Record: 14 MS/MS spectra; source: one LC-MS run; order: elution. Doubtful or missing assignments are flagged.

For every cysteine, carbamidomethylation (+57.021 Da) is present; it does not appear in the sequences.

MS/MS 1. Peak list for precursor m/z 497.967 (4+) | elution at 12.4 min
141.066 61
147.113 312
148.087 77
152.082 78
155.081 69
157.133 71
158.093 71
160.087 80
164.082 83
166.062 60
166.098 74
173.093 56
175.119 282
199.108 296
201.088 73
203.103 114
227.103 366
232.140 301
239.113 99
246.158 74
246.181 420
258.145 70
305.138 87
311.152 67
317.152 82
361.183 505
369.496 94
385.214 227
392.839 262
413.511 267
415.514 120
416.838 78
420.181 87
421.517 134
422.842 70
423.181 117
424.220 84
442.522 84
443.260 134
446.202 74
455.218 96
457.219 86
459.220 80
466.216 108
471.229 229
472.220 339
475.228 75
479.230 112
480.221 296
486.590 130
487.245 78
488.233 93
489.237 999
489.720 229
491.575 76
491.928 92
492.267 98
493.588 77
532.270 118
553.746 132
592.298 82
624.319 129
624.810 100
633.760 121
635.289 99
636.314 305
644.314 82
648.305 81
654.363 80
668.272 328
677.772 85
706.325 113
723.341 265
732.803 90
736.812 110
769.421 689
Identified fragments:
- y1-NH3, 158.093
- y1, 175.119
- y2, 232.140
- b2, 239.113
- y3, 361.183
- b9³⁺, 369.496
- b10³⁺, 422.842
- y4-H2O, 471.229
- y4-NH3, 472.220
- b8-H2O²⁺, 480.221
- y4, 489.237
- b9²⁺, 553.746
- b10²⁺, 633.760
- y5, 636.314
- b11-H2O²⁺, 668.272
- y6-NH3, 706.325
- y6, 723.341
- y12-NH3²⁺, 736.812
Possible peptides: {"HTCTSRPHECSFQEGR": "99%"}
PTMs: only the fixed ones
Order not shown by the fragments: H1-T2, C3-E9

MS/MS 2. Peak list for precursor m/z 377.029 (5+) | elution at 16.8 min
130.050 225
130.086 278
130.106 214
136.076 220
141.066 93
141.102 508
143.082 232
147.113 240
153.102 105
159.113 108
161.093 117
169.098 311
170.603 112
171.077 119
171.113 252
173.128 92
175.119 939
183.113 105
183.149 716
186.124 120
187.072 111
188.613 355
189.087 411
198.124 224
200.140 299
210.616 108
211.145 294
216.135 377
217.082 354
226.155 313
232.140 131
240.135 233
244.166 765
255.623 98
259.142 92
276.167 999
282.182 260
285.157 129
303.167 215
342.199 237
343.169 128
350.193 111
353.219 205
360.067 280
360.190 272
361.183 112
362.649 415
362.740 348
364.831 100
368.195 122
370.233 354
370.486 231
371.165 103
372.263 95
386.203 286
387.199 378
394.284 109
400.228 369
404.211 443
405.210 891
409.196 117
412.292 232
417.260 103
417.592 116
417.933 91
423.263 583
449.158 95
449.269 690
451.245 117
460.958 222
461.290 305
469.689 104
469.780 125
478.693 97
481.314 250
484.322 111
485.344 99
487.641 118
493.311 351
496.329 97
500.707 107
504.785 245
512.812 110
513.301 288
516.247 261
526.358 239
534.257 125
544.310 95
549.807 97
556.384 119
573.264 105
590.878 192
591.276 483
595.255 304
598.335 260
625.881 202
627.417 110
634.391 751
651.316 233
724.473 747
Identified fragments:
- y1-NH3, 130.086
- b3-H2O²⁺, 143.082
- y1, 147.113
- b2-H2O, 198.124
- b2, 216.135
- y2-H2O, 226.155
- internal-PAA, 240.135
- y2, 244.166
- b3-H2O, 285.157
- b3, 303.167
- internal-PAAL, 353.219
- y7²⁺, 362.740
- y3, 372.263
- b4-H2O, 386.203
- b4, 404.211
- y12³⁺, 423.263
- y13³⁺, 460.958
- y13³⁺ M+1, 461.290
- internal-PAALK, 481.314
- y4, 485.344
- y14³⁺, 493.311
- y10²⁺, 526.358
- y5, 556.384
- y11²⁺, 590.878
- y12-NH3²⁺, 625.881
- y6, 627.417
- y12²⁺, 634.391
- y7, 724.473
Possible peptides: {"KSSTPLSEAKKPAALKPK": "98%"}
PTMs: none
Order not shown by the fragments: K1-S2, A9-K11

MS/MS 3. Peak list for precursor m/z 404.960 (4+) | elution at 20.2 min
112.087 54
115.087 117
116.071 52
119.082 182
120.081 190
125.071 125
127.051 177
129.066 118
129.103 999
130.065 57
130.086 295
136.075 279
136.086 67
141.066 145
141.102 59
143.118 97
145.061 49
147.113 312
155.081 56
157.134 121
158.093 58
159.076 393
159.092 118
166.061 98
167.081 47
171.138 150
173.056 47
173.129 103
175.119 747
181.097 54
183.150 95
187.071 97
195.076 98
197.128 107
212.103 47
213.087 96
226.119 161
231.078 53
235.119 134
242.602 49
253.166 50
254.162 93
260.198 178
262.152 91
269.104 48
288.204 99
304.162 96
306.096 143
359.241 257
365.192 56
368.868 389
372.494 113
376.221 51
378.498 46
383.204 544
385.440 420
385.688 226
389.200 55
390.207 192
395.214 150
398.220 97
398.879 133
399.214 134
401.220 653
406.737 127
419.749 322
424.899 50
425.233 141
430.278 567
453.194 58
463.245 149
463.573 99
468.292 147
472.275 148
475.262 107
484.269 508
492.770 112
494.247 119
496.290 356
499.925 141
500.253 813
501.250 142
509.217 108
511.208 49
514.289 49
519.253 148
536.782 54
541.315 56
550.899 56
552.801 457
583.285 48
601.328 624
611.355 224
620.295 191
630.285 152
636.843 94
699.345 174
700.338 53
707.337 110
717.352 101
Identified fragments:
- immonium R-NH3, 112.087
- y1-NH3, 158.093
- y1, 175.119
- b2-H2O, 212.103
- b2-NH3, 213.087
- y2, 304.162
- y9³⁺, 368.868
- y10³⁺, 401.220
- y7²⁺, 419.749
- y11³⁺, 424.899
- y12³⁺, 463.245
- y8-H2O²⁺, 475.262
- y8²⁺, 484.269
- internal-HEAR, 494.247
- y4-H2O, 496.290
- y9²⁺, 552.801
- y10²⁺, 601.328
- y5, 611.355
- y11²⁺, 636.843
Possible peptides: {"TQDAPHEARPPLER": "99%"}
PTMs: none
Order not shown by the fragments: T1-Q2, A8-R9, P10-L12

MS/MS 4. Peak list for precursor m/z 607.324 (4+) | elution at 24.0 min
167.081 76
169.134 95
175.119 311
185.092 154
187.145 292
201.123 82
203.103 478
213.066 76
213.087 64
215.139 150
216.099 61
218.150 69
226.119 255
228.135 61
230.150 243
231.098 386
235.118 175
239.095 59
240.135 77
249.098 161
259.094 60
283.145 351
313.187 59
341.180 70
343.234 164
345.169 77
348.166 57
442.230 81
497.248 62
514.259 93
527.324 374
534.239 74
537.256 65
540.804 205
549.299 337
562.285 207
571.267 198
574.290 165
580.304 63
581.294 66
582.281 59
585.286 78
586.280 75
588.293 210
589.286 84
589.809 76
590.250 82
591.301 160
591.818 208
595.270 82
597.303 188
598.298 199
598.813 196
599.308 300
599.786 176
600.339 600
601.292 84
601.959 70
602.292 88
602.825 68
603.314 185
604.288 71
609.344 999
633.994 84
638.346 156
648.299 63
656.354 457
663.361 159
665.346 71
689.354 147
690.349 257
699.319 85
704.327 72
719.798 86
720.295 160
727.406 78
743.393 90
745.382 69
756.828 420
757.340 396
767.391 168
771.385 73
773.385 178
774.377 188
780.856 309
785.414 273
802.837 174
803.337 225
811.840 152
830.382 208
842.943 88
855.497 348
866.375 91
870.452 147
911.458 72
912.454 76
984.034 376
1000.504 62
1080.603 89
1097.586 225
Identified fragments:
- a2, 203.103
- b2-H2O, 213.087
- b2, 231.098
- internal-KPS, 313.187
- y3, 343.234
- b4-H2O, 442.230
- y5, 527.324
- y10²⁺, 549.299
- parent-H2O⁴⁺, 602.825
- b17³⁺, 633.994
- y6-H2O, 638.346
- y6, 656.354
- y12²⁺, 663.361
- b12²⁺, 665.346
- y13²⁺, 727.406
- b7, 743.393
- y7-H2O, 767.391
- y7, 785.414
- y18²⁺, 984.034
- y10, 1097.586
Possible peptides: {"TETKPSVTEKEVPSKEEPSPVK": "90%"}
PTMs: none
Order not shown by the fragments: T1-E2, T3-K4, P5-V7, T8-E9, E11-V12, P13-K15, P18-S19, P20-K22

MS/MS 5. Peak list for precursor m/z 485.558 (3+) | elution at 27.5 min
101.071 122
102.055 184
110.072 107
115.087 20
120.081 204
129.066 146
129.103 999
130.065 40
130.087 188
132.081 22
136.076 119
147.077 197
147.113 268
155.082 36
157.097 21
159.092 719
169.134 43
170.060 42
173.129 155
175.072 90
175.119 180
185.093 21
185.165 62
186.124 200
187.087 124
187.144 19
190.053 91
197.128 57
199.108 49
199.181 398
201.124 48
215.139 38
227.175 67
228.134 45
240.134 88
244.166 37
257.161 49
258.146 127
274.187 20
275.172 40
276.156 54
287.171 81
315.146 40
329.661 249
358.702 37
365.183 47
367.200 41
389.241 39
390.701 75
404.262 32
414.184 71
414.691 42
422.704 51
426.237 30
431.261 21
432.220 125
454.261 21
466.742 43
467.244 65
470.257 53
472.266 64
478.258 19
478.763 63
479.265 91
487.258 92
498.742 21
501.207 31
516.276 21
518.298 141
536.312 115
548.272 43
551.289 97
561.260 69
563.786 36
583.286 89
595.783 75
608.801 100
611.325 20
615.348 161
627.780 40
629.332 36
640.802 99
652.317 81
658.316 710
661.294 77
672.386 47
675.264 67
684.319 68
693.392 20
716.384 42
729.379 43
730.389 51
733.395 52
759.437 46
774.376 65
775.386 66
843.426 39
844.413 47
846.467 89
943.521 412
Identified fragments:
- immonium E, 102.055
- immonium F, 120.081
- y1-H2O, 129.103
- y1-NH3, 130.087
- a2, 147.077
- y1, 147.113
- b2, 175.072
- y2-H2O, 258.146
- y2, 276.156
- y6-CH4SO²⁺, 358.702
- y3, 389.241
- y6²⁺, 390.701
- y4-H2O, 518.298
- y4, 536.312
- y9-CH4SO²⁺, 551.289
- y9²⁺, 583.286
- y10-CH4SO²⁺, 608.801
- y10²⁺, 640.802
- y11-CH4SO²⁺, 652.317
- b6, 675.264
- y11²⁺, 684.319
Possible peptides: {"SSDDRNPM(+15.99)FLEK": "99%"}
PTMs: oxidation on M8
Order not shown by the fragments: D4-N6, P7-M8
Probable second peptide in the scan: IITGKPSGAISGVQK (3+), giving b2 227.175, y2 275.172, y4 431.261, y8 759.437, y9 846.467, y10 943.521

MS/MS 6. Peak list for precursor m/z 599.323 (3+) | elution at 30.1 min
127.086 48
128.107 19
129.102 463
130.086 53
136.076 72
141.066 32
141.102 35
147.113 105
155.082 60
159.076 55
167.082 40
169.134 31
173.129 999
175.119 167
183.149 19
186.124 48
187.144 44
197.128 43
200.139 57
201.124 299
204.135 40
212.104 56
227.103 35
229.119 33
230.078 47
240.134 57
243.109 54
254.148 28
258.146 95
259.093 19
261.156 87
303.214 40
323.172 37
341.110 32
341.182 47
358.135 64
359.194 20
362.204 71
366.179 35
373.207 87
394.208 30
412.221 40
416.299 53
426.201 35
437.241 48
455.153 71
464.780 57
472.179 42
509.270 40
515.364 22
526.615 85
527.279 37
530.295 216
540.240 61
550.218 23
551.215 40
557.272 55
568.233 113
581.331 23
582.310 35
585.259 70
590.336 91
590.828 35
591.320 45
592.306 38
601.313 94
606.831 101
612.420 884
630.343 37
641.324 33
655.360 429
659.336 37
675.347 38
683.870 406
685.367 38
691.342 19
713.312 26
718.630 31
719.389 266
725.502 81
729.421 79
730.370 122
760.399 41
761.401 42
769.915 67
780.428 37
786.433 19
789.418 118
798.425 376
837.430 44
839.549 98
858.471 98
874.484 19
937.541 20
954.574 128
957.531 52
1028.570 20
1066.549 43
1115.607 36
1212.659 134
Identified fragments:
- internal-GP-CO, 127.086
- y1-H2O, 129.102
- y1-NH3, 130.086
- internal-GT-H2O, 141.066
- y1, 147.113
- internal-GP, 155.082
- internal-GT, 159.076
- a2, 173.129
- y2-H2O, 186.124
- internal-KA, 200.139
- b2, 201.124
- y2, 204.135
- internal-EP, 227.103
- b3-H2O, 240.134
- b3, 258.146
- y3, 261.156
- internal-AGPP, 323.172
- b4-H2O, 341.182
- b4, 359.194
- y4, 362.204
- b5-H2O, 412.221
- y6, 530.295
- y13²⁺, 606.831
- y7-H2O, 641.324
- y14²⁺, 655.360
- y7, 659.336
- y15²⁺, 683.870
- y16²⁺, 719.389
- y8, 730.370
- y17-NH3²⁺, 761.401
- y17²⁺, 769.915
- y18-H2O²⁺, 789.418
- y18²⁺, 798.425
- y9, 858.471
- y10, 957.531
- y11, 1028.570
- y12, 1115.607
- y13, 1212.659
Possible peptides: {"SLGTAGPPSAVKAEPATGGK": "99%"}
PTMs: none
Order not shown by the fragments: S1-L2, P15-A16
Probable second peptide in the scan: GGQDNIPVLKR (2+), giving y1 175.119, b3 243.109, y2 303.214, b4 358.135, y3 416.299, b5 472.179, y4 515.364, b6 585.259, y5 612.420, y6 725.502, y7 839.549, y8 954.574

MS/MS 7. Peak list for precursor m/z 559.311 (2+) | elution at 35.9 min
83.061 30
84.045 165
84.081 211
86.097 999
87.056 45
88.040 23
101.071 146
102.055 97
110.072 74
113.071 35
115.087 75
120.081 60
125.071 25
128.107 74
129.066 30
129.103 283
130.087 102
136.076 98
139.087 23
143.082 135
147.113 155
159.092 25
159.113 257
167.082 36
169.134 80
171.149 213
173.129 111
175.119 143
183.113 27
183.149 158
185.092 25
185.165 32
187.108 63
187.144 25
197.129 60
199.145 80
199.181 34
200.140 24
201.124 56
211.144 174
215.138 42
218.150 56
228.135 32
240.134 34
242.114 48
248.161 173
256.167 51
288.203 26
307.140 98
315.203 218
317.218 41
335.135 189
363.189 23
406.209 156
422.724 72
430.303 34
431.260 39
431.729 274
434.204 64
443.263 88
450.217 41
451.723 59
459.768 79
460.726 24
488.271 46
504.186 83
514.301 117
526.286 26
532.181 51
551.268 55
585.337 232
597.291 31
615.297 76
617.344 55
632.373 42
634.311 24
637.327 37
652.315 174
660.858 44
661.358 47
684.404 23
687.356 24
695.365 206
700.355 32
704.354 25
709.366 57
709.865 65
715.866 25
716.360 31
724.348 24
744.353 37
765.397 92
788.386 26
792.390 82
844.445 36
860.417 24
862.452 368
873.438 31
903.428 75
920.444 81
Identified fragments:
- immonium K-NH3, 84.081
- immonium L/I, 86.097
- immonium D, 88.040
- a2, 115.087
- b2-H2O, 125.071
- y1-H2O, 129.103
- y1-NH3, 130.087
- b2, 143.082
- y1, 147.113
- y2, 248.161
- b3, 256.167
- y3, 363.189
- y8-H2O²⁺, 422.724
- y8²⁺, 431.729
- y4, 450.217
- y9²⁺, 488.271
- y5, 551.268
- internal-PLTTSD, 615.297
- y6-H2O, 634.311
- y6, 652.315
- y7, 765.397
- y8-H2O, 844.445
- y8, 862.452
Possible peptides: {"AALPLTTSDTK": "99%"}
PTMs: none
Order not shown by the fragments: none

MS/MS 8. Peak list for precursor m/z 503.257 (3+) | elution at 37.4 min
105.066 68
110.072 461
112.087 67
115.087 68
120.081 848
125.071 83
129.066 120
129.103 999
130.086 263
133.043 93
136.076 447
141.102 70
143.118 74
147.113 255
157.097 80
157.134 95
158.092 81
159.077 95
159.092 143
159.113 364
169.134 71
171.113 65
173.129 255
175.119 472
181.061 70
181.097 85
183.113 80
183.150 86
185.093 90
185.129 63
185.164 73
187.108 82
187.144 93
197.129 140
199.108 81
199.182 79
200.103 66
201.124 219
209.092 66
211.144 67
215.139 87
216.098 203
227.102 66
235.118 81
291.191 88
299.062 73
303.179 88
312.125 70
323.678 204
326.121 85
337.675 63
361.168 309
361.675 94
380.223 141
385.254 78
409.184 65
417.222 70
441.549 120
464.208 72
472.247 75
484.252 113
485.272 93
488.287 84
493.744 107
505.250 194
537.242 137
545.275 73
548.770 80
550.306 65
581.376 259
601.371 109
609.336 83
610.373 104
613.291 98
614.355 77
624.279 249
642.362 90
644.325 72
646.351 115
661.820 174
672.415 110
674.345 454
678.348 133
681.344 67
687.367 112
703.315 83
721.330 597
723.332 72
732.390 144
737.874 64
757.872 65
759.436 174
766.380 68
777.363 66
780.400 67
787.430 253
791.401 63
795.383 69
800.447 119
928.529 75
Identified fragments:
- immonium R-NH3, 112.087
- immonium F, 120.081
- immonium C(cam), 133.043
- y1-NH3, 158.092
- y1, 175.119
- b5²⁺, 337.675
- y6²⁺, 361.168
- b3, 464.208
- y4, 537.242
- y5, 624.279
- a5, 646.351
- b5, 674.345
- y6-H2O, 703.315
- y6, 721.330
- a6, 759.436
- b6, 787.430
Possible peptides: {"FCRPLLPSCTTR": "99%"}
PTMs: only the fixed ones
Order not shown by the fragments: F1-R3, P4-L5, C9-T11

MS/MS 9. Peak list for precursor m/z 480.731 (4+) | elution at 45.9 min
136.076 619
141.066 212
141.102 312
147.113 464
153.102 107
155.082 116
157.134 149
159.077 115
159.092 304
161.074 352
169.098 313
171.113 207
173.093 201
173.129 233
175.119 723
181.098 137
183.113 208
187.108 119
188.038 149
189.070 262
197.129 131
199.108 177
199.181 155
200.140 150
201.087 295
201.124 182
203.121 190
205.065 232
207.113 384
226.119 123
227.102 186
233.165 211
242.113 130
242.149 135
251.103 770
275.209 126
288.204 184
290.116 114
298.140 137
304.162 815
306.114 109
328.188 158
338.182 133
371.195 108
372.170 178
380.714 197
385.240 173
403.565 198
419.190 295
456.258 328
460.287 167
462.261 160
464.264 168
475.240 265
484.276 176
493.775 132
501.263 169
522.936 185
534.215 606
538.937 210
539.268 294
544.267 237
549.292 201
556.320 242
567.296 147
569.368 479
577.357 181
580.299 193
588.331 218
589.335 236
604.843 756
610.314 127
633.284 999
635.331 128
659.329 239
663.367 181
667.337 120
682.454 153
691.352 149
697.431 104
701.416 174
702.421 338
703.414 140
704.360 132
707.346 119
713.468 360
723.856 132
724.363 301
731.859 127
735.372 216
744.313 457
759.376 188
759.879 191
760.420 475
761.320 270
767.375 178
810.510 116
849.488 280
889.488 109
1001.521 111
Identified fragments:
- y1, 147.113
- a2, 161.074
- b2, 189.070
- y2, 275.209
- b3, 290.116
- y4, 460.287
- y8²⁺, 493.775
- y14³⁺, 544.267
- y9²⁺, 567.296
- y5, 589.335
- y11-CH4SO²⁺, 635.331
- y11²⁺, 667.337
- y6, 702.421
- y12²⁺, 731.859
- y13-CH4SO²⁺, 735.372
- y13²⁺, 767.375
- y7, 849.488
Possible peptides: {"GMTPAEAEM(+15.99)HFLENAKK": "75%", "GM(+15.99)TPAEAEMHFLENAKK": "15%"}
The site of the modification is ambiguous.

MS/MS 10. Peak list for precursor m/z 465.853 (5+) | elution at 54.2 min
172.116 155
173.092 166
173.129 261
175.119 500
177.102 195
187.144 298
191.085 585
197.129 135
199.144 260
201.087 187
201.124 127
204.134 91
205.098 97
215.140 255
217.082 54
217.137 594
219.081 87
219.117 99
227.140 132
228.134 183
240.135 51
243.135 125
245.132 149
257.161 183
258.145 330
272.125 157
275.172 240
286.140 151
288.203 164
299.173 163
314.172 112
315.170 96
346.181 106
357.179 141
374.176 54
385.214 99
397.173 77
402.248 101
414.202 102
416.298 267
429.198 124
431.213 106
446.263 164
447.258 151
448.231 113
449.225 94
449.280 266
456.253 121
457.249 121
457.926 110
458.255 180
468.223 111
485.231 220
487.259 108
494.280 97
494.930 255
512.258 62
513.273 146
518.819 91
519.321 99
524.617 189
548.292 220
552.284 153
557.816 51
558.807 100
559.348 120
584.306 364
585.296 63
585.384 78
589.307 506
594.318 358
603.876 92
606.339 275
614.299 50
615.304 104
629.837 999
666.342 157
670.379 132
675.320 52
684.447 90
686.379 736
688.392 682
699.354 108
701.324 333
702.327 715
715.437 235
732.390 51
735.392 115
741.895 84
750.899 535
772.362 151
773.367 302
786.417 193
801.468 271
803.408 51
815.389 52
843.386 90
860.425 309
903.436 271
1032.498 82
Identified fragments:
- y1, 175.119
- b2, 228.134
- y4-H2O²⁺, 257.161
- internal-AAE, 272.125
- internal-AVD, 286.140
- b3, 299.173
- internal-AEL, 314.172
- internal-AVDA, 357.179
- internal-QAVD, 414.202
- y3, 416.298
- y11³⁺, 457.926
- y7²⁺, 494.280
- b5, 513.273
- y13³⁺, 524.617
- y14³⁺, 548.292
- y8²⁺, 558.807
- b6, 584.306
- y9²⁺, 594.318
- y10²⁺, 629.837
- b7-NH3, 666.342
- y11²⁺, 686.379
- y12-H2O²⁺, 741.895
- y12²⁺, 750.899
- y13²⁺, 786.417
Possible peptides: {"VQAVDAVAAELAAERYHDIKR": "99%"}
PTMs: none
Order not shown by the fragments: V1-Q2, V4-D5, R15-D18, I19-K20

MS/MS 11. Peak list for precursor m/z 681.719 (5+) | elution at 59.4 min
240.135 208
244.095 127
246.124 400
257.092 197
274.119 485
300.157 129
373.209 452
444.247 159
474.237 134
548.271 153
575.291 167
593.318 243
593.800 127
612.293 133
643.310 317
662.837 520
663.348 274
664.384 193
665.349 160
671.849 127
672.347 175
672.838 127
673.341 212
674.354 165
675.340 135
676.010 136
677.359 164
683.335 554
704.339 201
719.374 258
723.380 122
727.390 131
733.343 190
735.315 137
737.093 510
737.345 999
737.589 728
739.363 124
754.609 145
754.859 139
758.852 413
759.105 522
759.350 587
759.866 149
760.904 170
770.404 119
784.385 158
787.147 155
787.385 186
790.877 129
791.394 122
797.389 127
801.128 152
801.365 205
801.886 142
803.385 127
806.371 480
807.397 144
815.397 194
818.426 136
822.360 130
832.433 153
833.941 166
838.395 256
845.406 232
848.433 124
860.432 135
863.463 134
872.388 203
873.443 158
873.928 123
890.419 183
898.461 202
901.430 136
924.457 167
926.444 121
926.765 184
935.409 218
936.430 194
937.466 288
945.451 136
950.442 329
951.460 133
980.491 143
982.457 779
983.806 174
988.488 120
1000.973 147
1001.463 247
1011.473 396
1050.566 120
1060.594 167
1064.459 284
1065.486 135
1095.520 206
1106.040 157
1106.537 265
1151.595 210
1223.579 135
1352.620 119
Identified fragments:
- y3, 373.209
- y4, 444.247
- y8²⁺, 474.237
- y5, 575.291
- y10²⁺, 612.293
- y6, 704.339
- y12²⁺, 733.343
- b7-H2O, 739.363
- b14-NH3²⁺, 758.852
- b14-NH3²⁺ M+1, 759.350
- y13²⁺, 790.877
- y7-NH3, 815.397
- y7, 832.433
- b8, 872.388
- y23³⁺, 926.444
- y25³⁺, 982.457
- y16²⁺, 1000.973
- b26³⁺, 1011.473
- y18²⁺, 1106.040
- y18²⁺ M+1, 1106.537
- y10, 1223.579
- y11, 1352.620
Possible peptides: {"VSWSPAEDHNAPIEKYDIEFEDKEMAPEK": "99%"}
PTMs: none
Order not shown by the fragments: V1-S4, P5-A6, E7-D8, H9-A11, P12-I13, E14-Y16, F20-E21, P27-K29

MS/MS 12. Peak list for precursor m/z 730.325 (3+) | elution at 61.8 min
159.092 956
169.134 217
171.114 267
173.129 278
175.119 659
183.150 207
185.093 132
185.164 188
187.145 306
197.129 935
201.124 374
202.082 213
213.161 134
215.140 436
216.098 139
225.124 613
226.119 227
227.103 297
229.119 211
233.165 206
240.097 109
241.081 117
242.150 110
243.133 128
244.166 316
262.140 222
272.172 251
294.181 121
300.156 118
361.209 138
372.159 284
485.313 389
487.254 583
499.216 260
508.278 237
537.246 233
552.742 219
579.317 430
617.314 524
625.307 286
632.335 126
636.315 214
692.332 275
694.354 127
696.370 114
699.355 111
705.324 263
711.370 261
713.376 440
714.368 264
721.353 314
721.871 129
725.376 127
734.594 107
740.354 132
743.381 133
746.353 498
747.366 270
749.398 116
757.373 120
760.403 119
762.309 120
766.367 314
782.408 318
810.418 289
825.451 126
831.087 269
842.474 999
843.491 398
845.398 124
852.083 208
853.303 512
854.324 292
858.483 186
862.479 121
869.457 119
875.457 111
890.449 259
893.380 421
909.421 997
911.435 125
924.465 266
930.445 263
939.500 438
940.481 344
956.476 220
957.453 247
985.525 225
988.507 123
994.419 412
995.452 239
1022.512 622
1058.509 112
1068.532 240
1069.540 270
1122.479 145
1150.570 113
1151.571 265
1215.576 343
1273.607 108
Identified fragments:
- immonium W, 159.092
- y1, 175.119
- y4, 617.314
- y5, 746.353
- b7, 853.303
- y6, 909.421
- y7, 1022.512
- y8, 1150.570
Possible peptides: {"SMRDDTM(+15.99)WQLYEWQQR": "70%", "SM(+15.99)RDDTMWQLYEWQQR": "20%"}
The site of the modification is ambiguous.

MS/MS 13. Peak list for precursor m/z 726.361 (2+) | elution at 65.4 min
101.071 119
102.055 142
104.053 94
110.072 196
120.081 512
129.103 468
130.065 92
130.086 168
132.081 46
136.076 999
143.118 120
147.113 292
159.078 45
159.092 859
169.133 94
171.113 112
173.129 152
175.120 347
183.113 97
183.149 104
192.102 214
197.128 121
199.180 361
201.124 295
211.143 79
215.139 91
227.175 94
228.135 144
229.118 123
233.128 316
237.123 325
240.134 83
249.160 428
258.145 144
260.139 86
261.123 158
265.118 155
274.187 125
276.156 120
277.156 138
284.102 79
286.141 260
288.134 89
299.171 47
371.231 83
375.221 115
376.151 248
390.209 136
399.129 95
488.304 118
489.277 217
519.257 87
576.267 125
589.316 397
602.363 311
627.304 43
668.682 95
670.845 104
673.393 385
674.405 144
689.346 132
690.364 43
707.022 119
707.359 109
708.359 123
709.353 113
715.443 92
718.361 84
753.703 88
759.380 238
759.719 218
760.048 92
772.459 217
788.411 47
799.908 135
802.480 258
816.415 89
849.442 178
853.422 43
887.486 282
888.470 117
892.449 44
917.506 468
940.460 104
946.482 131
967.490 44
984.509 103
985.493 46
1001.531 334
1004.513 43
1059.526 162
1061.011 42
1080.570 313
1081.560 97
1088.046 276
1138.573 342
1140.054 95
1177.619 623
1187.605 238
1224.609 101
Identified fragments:
- immonium Q, 101.071
- immonium E, 102.055
- y1-H2O, 129.103
- y1-NH3, 130.086
- immonium Y, 136.076
- y1, 147.113
- immonium W, 159.092
- a2, 237.123
- y2-H2O, 258.145
- b2, 265.118
- y2, 276.156
- internal-GQL, 299.171
- y3, 375.221
- y4, 488.304
- y6, 673.393
- y7, 772.459
- y8, 887.486
- y9-NH3, 984.509
- y9, 1001.531
- y10, 1187.605
Possible peptides: {"YTWNDVGQLVEK": "99%"}
PTMs: none
Order not shown by the fragments: Y1-T2, G7-Q8

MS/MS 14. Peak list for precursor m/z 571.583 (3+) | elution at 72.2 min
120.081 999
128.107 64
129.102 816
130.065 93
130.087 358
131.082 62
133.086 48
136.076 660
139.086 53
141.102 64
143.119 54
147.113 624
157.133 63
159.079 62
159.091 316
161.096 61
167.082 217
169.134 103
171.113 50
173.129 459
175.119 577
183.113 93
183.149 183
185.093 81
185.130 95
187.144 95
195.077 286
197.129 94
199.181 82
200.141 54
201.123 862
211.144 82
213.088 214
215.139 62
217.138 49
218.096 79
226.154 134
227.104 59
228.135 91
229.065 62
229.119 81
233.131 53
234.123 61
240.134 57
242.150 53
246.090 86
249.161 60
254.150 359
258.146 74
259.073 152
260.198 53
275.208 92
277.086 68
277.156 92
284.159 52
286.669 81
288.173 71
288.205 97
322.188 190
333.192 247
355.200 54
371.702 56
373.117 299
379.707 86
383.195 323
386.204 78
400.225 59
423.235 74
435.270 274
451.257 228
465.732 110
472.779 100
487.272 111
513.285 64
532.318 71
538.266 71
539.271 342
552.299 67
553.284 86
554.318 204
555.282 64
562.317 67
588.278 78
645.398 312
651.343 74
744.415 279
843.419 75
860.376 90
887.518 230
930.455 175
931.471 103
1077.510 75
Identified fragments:
- immonium F, 120.081
- immonium W, 159.091
- y1, 175.119
- b2-CH4SO, 213.088
- b2-H2O, 259.073
- b2, 277.086
- y4²⁺, 286.669
- y2, 322.188
- b3-H2O, 373.117
- y5²⁺, 379.707
- y3, 435.270
- y7²⁺, 465.732
- y8²⁺, 539.271
- y4-H2O, 554.318
- y7, 930.455
- y8, 1077.510
Possible peptides: {"EM(+15.99)NMNFGDWHLFR": "99%"}
PTMs: oxidation on M2
Order not shown by the fragments: E1-M2, N3-N5, G7-D8

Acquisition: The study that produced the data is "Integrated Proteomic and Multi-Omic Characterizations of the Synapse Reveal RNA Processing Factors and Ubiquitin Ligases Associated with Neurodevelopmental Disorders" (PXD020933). Organisms in this study: Homo sapiens and Mus musculus. The study maps the composition of the excitatory synapse by proteomics of postsynaptic density (PSD) preparations from human iPSC-derived induced neurons and third-trimester fetal human cortex. It also maps the interactors of the neurodevelopmental disorder proteins CUL3 and DDX3X by immunoprecipitation from adult mouse cortex, with IgG as control. PSD fractionation (sucrose/Triton/deoxycholate) or antibody immunoprecipitation from cortex lysate; SDS-PAGE, gel slices trypsin-digested, peptides extracted, stage-tip desalting; nanoLC (EASY-nLC1200) on Q Exactive Plus Orbitrap. Sample details: strain: hiPSC-derived induced neurons; material: induced neurons; time: 3 weeks; extract: postsynaptic density fraction. Proteolysis was carried out with trypsin. The peptide ions were fragmented by HCD.